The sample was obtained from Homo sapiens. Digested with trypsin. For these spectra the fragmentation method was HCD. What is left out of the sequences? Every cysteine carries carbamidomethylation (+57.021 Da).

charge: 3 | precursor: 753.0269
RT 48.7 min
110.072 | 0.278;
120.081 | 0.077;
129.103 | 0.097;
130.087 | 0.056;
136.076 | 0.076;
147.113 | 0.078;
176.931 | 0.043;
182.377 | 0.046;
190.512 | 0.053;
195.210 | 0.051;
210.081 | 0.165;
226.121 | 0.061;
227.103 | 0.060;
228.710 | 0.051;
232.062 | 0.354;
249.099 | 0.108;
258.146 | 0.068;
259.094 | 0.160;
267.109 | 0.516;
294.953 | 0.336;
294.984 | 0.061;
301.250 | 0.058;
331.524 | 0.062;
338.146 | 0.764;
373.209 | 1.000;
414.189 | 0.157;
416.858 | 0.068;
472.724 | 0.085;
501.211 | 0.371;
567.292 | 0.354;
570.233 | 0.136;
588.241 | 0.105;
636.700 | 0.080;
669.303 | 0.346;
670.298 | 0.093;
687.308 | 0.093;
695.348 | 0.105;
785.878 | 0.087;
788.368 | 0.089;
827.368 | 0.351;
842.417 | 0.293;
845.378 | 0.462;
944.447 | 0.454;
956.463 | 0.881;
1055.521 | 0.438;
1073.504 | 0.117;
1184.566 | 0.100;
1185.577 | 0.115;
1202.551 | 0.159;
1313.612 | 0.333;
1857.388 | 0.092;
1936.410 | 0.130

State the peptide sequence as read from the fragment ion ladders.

With m/z 753.0269 and charge 3+, the precursor has a neutral mass of 2256.059 Da.

y ladder from the C-terminus, baseline water + proton = 19.018:
y1 147.113: +128.095 = K
y3 373.209: +226.096 = a gap that may be E + P (this step gives no order)
y5 567.292: +194.083 = a gap that may be G + H (this step gives no order)
y6 695.348: +128.056 = Q
y7 842.417: +147.069 = F
y8 956.463: +114.046 = N
y9 1055.521: +99.058 = V
y10 1184.566: +129.045 = E
y11 1313.612: +129.046 = E
Difference between MH+ and the last y ion: 943.45 = a gap, left open

b series, N-terminal end first, starting from the mass of a proton (1.007):
b2 267.109: +266.102 = a gap that may be E + H (this step gives no order)
b3 338.146: +71.037 = A
b4 501.211: +163.065 = Y
b5 588.241: +87.030 = S
b6 687.308: +99.067 = V
b7 788.368: +101.060 = T
b8 845.378: +57.010 = G
b9 944.447: +99.069 = V
b10 1073.504: +129.057 = E
b11 1202.551: +129.047 = E

These singly charged ions give only part of the sequence: [gap 266.102]AYSVTGVEEVNFQ[gap 194.083][gap 226.096]K.

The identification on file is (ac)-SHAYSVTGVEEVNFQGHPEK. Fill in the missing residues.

(ac)-SH weighs 266.102, for the gap of 266.102.
GH weighs 194.080, for the gap of 194.083.
PE weighs 226.095, for the gap of 226.096.
The whole peptide comes to 2256.045 Da, against 2256.059 measured.

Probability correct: 0.99
What each peak is: 373.209 y3 | 956.463 y8 | 338.146 b3 | 267.109 b2 | 845.378 b8 | 944.447 b9 | 1055.521 y9 | 501.211 b4 | 567.292 y5 | 827.368 b8-H2O | 669.303 b6-H2O | 1313.612 y11 | 842.417 y7 | 110.072 imm(H) | 259.094 internal EE | 1202.551 b11 | 414.189 b8-H2O++ | 570.233 b5-H2O | 1073.504 b10 | 1185.577 y10 iso1 | 249.099 b2-H2O | 588.241 b5 | 695.348 y6 | 1184.566 y10 | 129.103 y1-H2O | 687.308 b6 | 788.368 b7 | 785.878 y14++ | 472.724 b9++ | 147.113 y1 | 120.081 imm(F) | 136.076 imm(Y) | 258.146 y2-H2O | 227.103 internal PE | 130.087 y1-NH3